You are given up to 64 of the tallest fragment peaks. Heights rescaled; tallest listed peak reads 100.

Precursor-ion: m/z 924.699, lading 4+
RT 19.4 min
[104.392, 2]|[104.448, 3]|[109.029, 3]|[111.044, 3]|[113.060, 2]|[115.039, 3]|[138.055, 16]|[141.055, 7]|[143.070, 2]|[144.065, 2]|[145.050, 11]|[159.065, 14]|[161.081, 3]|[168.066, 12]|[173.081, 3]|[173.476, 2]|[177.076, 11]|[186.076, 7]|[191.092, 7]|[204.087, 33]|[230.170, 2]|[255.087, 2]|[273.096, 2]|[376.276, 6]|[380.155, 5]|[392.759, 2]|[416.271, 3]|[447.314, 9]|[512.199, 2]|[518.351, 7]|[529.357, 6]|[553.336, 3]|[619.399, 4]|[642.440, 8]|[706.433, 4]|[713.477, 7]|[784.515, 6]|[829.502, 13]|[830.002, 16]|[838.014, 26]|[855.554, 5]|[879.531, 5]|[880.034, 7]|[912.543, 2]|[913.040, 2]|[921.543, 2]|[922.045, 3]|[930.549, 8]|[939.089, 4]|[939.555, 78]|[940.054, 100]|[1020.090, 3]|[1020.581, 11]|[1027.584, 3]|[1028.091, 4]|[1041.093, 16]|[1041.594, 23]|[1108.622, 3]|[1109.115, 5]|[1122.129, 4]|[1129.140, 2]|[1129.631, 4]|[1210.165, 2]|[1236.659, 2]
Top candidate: [TMT6plex]-SVIIAAANSTAAK[TMT6plex], glycosylated (about 2020 Da of glycan, composition uncertain), taking the precursor as the M+1 isotope peak (confidence 90%)
Precursor neutral mass: 3694.767 Da
Fragment matches:
376.276 y1
447.314 y2
518.351 y3
619.399 y4
706.433 y5
416.271 b2
529.357 b3
642.440 b4
713.477 b5
784.515 b6
855.554 b7
138.055 HexNAc fragment oxonium
144.065 HexNAc fragment oxonium
168.066 HexNAc-2H2O oxonium
186.076 HexNAc-H2O oxonium
204.087 HexNAc oxonium
512.199 HexHexNAcFuc oxonium
838.014 Y0²⁺
939.555 Y1²⁺
1041.093 Y2²⁺
1122.129 Y3²⁺
230.170 intact tag
940.054 Y1²⁺ isotope
1041.594 Y2²⁺ isotope

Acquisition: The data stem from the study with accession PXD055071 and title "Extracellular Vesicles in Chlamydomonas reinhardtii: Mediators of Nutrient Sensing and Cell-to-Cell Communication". This one is from Chlamydomonas reinhardtii. Recorded for this sample: material: extracellular vesicles from culture medium. Proteins were digested with trypsin. Tandem mass spectra were obtained on Orbitrap Fusion by means of HCD fragmentation.